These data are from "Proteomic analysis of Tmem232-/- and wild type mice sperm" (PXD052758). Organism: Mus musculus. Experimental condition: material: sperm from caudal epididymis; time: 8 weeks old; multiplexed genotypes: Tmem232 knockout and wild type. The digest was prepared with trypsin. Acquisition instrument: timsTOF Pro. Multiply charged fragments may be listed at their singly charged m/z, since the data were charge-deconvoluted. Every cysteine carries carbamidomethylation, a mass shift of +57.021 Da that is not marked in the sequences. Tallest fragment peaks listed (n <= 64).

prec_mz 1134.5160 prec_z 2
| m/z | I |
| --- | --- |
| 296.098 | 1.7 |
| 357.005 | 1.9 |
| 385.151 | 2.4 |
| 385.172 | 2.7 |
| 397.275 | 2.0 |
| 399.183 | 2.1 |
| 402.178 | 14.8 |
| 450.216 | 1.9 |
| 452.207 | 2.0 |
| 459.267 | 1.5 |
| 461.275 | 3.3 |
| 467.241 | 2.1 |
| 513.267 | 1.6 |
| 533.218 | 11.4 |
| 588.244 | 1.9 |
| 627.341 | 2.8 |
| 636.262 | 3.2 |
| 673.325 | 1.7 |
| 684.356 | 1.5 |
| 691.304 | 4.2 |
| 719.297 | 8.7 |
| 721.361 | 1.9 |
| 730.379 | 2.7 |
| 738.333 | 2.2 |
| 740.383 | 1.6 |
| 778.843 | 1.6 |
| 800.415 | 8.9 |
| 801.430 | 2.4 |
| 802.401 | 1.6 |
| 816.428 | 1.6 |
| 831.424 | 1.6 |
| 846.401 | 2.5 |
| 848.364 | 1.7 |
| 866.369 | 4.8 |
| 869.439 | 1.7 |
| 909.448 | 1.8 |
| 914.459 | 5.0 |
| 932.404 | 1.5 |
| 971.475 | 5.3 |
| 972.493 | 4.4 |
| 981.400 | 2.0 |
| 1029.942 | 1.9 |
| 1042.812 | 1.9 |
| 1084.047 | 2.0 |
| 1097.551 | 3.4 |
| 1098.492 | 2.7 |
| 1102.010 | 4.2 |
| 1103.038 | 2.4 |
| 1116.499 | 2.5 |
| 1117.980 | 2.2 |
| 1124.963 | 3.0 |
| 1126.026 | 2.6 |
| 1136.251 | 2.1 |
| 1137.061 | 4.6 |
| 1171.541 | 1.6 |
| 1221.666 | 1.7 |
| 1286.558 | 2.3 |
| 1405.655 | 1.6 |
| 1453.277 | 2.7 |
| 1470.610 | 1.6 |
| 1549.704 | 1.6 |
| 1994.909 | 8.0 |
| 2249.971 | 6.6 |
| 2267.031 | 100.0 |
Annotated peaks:
800.415	y7
914.459	y8 +N
971.475	y9 +G
1549.704	y14
1994.909	y17 +QMW
402.178	b3 +CIQ
533.218	b4 +M
719.297	b5 +W
866.369	b6 +F
981.400	b7 +D
385.151	b3-NH3
848.364	b6-H2O
691.304	a5
Hits:
1. CIQMWFDSTQGNPNEDVVK, probability 90%
PTMs: only the fixed ones; Precursor mass error: +8.3 ppm; Bond coverage: 9 of 18; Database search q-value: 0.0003; Source protein: Folate receptor beta (Folr2, Q05685); Protein's organism: Mus musculus; Neutral mass: 2267.017 Da